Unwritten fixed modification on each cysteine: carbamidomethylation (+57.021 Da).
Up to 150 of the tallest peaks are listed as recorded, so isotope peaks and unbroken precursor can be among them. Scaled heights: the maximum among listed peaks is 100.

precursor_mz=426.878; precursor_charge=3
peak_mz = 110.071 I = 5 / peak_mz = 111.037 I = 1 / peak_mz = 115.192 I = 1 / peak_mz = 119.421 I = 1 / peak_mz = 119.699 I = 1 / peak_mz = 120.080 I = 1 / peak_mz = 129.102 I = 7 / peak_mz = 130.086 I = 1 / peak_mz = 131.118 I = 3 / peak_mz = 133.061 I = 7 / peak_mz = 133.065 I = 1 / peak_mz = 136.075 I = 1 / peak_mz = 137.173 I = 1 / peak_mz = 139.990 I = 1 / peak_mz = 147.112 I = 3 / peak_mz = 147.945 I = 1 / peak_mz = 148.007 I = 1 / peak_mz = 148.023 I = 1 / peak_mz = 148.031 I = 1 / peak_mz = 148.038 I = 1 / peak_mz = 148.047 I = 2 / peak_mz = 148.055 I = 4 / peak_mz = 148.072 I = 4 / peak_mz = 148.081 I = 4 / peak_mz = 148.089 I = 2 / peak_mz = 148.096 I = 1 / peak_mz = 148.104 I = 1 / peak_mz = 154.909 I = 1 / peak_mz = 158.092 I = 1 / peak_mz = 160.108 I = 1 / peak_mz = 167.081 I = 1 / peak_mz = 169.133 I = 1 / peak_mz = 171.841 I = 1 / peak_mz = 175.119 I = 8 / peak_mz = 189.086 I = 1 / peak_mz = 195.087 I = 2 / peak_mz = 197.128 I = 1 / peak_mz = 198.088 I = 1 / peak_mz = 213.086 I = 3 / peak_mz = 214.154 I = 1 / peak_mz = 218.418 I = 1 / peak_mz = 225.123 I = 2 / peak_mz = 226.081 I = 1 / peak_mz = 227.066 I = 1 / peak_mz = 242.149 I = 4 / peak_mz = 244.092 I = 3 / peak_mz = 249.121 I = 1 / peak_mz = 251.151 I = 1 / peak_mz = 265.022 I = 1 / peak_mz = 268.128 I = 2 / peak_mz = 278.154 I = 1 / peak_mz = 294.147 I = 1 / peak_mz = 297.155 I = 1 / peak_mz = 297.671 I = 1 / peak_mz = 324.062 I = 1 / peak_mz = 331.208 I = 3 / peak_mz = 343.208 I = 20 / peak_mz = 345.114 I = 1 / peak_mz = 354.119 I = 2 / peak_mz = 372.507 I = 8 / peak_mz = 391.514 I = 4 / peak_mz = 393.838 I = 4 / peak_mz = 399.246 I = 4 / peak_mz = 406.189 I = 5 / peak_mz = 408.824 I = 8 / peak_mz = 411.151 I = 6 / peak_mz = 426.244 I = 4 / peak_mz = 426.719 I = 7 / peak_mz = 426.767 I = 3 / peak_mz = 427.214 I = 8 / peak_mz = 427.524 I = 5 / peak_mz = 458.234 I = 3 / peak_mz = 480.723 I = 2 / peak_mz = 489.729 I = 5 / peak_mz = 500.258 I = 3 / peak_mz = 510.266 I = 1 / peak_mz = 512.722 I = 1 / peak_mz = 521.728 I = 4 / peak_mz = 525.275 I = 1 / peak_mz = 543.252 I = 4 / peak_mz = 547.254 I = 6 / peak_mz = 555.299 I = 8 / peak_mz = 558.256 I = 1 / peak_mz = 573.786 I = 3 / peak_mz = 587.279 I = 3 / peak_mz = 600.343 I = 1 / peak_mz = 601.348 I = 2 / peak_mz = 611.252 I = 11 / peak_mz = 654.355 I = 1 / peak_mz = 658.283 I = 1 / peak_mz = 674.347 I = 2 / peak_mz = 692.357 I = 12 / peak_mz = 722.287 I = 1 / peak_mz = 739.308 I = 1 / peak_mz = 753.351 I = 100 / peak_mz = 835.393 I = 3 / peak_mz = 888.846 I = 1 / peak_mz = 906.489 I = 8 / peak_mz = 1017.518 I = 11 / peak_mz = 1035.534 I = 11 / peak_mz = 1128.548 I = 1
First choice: DQETLHSHGVR - 99%
Bond coverage: 6 of 10
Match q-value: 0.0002
Protein: RanBP-type and C3HC4-type zinc finger-containing protein 1 (RBCK1, Q9BYM8)
Position in protein: 110-120
Organism: Homo sapiens
Neutral mass: 1277.612 Da
Peak assignments:
692.357: y6
1017.518: y9-H2O
1035.534: y9
555.299: y5
906.489: y8
175.119: y1
110.071: imm(H)
244.092: b2
573.786: y10-NH3^2+
331.208: y3
674.347: y6-H2O
227.066: b2-NH3
226.081: b2-H2O
158.092: y1-NH3
278.154: y5^2+

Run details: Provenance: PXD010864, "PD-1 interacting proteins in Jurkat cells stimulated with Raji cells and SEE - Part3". The biological material was derived from Homo sapiens. Sample details: strain: Jurkat T cells with Raji B cells; material: cell lysate; extract: Strep-Tactin affinity purification of PD-1 complexes. Digestion protease: trypsin. Acquired on Orbitrap Fusion Lumos. The peak lists were processed by MaxQuant, which moves fragments of known charge to their 1+ m/z.